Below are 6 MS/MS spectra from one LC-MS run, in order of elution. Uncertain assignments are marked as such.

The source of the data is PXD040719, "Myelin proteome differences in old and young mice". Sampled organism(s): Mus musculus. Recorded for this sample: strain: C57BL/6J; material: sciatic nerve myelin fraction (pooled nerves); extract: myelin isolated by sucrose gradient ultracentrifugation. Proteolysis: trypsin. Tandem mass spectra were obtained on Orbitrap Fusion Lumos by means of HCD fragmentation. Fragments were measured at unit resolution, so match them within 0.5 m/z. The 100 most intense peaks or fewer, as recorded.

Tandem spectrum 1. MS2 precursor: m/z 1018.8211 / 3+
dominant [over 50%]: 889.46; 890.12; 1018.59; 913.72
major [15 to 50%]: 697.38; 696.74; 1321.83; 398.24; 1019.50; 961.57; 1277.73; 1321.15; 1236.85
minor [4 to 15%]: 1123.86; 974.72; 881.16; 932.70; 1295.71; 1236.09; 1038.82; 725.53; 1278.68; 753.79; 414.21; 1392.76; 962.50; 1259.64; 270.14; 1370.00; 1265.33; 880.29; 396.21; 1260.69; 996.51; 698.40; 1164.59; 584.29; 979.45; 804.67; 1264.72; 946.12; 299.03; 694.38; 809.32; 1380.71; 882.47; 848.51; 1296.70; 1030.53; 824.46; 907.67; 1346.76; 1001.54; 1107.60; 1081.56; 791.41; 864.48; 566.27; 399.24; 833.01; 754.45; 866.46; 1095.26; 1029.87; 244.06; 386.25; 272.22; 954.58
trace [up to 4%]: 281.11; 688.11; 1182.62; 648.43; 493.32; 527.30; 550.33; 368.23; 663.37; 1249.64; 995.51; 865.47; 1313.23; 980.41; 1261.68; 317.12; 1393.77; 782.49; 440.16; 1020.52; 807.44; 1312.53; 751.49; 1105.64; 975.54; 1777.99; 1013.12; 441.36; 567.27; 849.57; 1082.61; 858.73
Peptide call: GDSGPP[+15.9949]GPQGLQGIP[+15.9949]GTGGPP[+15.9949]GENGKP[+15.9949]GEPGPK - 0.60; GDSGPP[+15.9949]GPQGLQGIP[+15.9949]GTGGPP[+15.9949]GENGKPGEP[+15.9949]GPK - 0.10
Annotated peaks (top candidate):
ion	m/z
b4	317.12
a5	386.25
b5-H2O	396.21
y4	398.24
y4 isotope	399.24
b5	414.21
y13^2	648.43
b8-H2O	663.37
y7	697.38
y7 isotope	698.40
y15^2	725.53
y16^2	753.79
b9-H2O	791.41
y17^2	804.67
b9	809.32
y18^2	833.01
y9-H2O	864.48
b10	866.46
b20^2 or y19-H2O^2	880.29
y9	882.47
y19^2	889.46
y29^3	913.72
y30^3	932.70
y20^2	946.12
b11-H2O or y31^3	961.57
y21^2	974.72
y10	996.51
y22^2	1038.82
y23^2	1095.26
y24^2	1123.86
y12	1182.62
b27^2 or y26^2	1236.09
a14	1249.64
b14-H2O	1259.64
b14	1277.73
y13	1295.71
y13 isotope	1296.70
y28^2	1321.15
y29^2	1370.00
y14	1392.76
y14 isotope	1393.77
y19	1777.99

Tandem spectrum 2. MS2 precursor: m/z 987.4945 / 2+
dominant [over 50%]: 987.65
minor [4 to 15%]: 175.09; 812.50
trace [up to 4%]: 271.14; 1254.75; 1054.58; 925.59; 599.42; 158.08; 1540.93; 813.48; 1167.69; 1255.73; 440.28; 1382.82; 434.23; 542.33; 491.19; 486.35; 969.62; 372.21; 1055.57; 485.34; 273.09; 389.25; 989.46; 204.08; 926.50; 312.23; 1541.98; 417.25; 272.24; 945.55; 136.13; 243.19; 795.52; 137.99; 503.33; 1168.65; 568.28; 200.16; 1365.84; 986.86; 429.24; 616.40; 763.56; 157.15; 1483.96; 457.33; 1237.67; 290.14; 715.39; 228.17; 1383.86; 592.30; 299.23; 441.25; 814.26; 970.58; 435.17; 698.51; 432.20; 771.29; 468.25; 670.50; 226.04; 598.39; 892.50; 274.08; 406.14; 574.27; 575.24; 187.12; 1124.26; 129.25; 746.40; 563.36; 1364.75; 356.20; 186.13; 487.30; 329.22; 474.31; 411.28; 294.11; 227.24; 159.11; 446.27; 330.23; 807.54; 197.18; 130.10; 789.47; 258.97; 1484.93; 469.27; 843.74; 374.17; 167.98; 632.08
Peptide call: [+43.0058]-NLYGTQSLELPFQGAHR - 0.85
Annotated peaks:
ion	m/z
Y immonium	136.13
y1-H2O	157.15
b1	158.08
y1	175.09
a2	243.19
b2	271.14
y2-H2O	294.11
y2	312.23
b3-NH3	417.25
b3	434.23
b3 isotope	435.17
y4	440.28
y4 isotope	441.25
b4-NH3	474.31
b4	491.19
y5	568.28
b5-H2O	574.27
b5	592.30
y6	715.39
b7-H2O	789.47
y7-NH3	795.52
b7	807.54
y7	812.50
y7 isotope	813.48
a8	892.50
y8	925.59
y8 isotope	926.50
y9	1054.58
y9 isotope	1055.57
y10	1167.69
y10 isotope	1168.65
y11-NH3	1237.67
y11	1254.75
y11 isotope	1255.73
y12-H2O	1364.75
y12	1382.82
y12 isotope	1383.86
y14	1540.93
y14 isotope	1541.98

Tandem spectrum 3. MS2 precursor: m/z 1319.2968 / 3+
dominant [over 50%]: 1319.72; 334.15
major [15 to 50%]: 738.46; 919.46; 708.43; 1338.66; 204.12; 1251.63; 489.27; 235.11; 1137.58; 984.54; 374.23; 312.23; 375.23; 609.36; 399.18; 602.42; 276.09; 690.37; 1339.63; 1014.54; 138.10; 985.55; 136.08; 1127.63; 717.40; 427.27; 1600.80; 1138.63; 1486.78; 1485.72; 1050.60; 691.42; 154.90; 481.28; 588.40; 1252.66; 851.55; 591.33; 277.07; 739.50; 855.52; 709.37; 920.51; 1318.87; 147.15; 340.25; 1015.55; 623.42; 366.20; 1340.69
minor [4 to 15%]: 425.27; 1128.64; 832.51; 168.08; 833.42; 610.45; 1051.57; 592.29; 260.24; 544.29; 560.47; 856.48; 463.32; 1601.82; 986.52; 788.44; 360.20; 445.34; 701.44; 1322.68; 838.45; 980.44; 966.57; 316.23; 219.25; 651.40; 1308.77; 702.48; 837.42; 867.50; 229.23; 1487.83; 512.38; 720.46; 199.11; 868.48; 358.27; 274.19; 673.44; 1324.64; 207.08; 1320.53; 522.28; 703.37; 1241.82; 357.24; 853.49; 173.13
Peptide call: SFVFQVFEPLESPVDLYILMDFSNSMSDDLDNLK as its M+1 isotope - 0.99
Annotated peaks:
ion	m/z
Y immonium	136.08
y1	147.15
a2	207.08
b2	235.11
y2	260.24
b3-H2O	316.23
b3	334.15
y3-NH3	357.24
y3	374.23
b4-H2O	463.32
b4	481.28
y4	489.27
b5-H2O	591.33
y5	602.42
b5	609.36
b5 isotope	610.45
b6-H2O	690.37
b6	708.43
b6 isotope	709.37
y6	717.40
y7	832.51
b7-H2O	837.42
b7-NH3	838.45
b7	855.52
y8	919.46
y8 isotope	920.51
b8-H2O	966.57
b8	984.54
b8 isotope	985.55
y9	1050.60
y9 isotope	1051.57
y10	1137.58
y10 isotope	1138.63
y11	1251.63
y11 isotope	1252.66
y12	1338.66
y12 isotope	1339.63
y13	1485.72
y14	1600.80
y14 isotope	1601.82

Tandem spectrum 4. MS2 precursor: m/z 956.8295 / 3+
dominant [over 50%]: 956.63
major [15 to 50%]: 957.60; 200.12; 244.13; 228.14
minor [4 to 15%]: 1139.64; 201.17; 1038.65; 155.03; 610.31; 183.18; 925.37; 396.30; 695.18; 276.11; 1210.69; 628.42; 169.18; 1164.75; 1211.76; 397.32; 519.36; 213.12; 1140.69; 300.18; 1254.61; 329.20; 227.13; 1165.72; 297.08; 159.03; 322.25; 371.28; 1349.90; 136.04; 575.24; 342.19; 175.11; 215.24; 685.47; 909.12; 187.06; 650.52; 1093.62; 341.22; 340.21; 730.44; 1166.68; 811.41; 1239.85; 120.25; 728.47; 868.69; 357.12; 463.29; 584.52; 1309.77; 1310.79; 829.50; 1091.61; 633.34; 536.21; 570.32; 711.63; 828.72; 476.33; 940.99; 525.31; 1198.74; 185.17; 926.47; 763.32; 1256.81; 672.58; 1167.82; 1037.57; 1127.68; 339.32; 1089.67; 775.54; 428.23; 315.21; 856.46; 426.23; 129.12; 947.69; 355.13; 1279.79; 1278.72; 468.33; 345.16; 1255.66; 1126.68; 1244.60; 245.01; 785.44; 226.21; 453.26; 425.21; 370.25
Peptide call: NISVTLSINEFVAAVVATLNYENEEK as its M+1 isotope - 0.99
Annotated peaks:
ion	m/z
F immonium	120.25
y1-H2O	129.12
Y immonium	136.04
a2	200.12
b2	228.14
y2	276.11
b3	315.21
b4-H2O	396.30
y4	519.36
b6-H2O or b11^2	610.31
b6	628.42
b13^2	695.18
b14^2	730.44
y6	811.41
b8	828.72
b16^2	829.50
y7	925.37
y7 isotope	926.47
y8	1038.65
y9	1139.64
y9 isotope	1140.69
y10	1210.69
y10 isotope	1211.76
y11	1309.77
y11 isotope	1310.79

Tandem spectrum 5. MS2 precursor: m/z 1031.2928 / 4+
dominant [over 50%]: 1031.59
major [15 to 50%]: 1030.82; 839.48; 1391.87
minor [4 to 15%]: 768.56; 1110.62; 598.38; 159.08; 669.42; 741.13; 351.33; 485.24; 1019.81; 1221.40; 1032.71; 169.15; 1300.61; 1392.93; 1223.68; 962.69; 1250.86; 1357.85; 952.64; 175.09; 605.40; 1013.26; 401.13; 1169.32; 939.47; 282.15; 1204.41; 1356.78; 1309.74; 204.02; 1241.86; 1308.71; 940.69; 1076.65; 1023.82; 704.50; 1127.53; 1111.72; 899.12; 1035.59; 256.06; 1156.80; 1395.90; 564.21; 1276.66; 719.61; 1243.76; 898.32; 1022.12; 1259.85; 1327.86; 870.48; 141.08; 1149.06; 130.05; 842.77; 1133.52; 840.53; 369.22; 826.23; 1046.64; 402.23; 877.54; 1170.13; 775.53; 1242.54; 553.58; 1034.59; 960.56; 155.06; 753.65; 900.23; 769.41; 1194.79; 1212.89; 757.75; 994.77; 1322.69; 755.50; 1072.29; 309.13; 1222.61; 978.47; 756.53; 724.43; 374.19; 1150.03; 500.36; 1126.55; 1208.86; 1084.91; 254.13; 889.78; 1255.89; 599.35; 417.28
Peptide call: IAKPSDTLITTVESNSSWWTNWVIPAISALAVALM[+15.9949]YR as its M+1 isotope - 0.90
Annotated peaks:
ion	m/z
W immonium	159.08
y1	175.09
y3	485.24
y4	598.38
y4 isotope	599.35
y5	669.42
y6	768.56
y6 isotope	769.41
y7	839.48
y7 isotope	840.53
y8	952.64
y10	1110.62
y10 isotope	1111.72
y11	1223.68
b22^2	1259.85
y13	1391.87
y13 isotope	1392.93

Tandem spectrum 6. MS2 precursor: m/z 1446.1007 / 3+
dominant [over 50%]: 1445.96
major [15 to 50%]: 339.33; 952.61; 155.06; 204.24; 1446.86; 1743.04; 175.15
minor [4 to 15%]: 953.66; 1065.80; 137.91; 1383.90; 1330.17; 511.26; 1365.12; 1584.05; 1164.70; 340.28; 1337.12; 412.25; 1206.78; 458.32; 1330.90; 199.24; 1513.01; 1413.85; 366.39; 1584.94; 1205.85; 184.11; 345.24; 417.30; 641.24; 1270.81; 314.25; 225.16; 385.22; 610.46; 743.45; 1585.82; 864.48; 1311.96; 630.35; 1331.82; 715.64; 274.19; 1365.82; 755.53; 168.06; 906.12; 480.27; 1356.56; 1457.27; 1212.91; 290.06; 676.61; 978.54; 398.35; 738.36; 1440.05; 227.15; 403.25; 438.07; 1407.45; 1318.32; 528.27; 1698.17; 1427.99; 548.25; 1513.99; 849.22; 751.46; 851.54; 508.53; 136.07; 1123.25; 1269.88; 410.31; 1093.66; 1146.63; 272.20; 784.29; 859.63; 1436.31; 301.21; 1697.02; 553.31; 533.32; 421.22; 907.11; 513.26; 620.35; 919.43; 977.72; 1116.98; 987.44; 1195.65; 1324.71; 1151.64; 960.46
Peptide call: LISMAYGQIGM[+15.9949]IQALGGFFTYFVILAEN[+0.9840]GFLPFHLLGIR as its M+1 isotope - 0.80; LISMAYGQIGM[+15.9949]IQALGGFFTYFVILAENGFLPFHLLGIR as its M+2 isotope - 0.10
Annotated peaks (top candidate):
ion	m/z
Y immonium	136.07
y1	175.15
a2	199.24
b2	227.15
b3	314.25
y3	345.24
a4	417.30
y4	458.32
y9^2	533.32
y5-H2O	553.31
b8	864.48
y16^2	906.12
y8	952.61
y8 isotope	953.66
b9-NH3	960.46
b9	977.72
y9	1065.80
y10	1212.91
y11	1269.88
y23^2	1337.12
y24^2	1365.12
prec-H2O^3	1440.05
y26^2	1457.27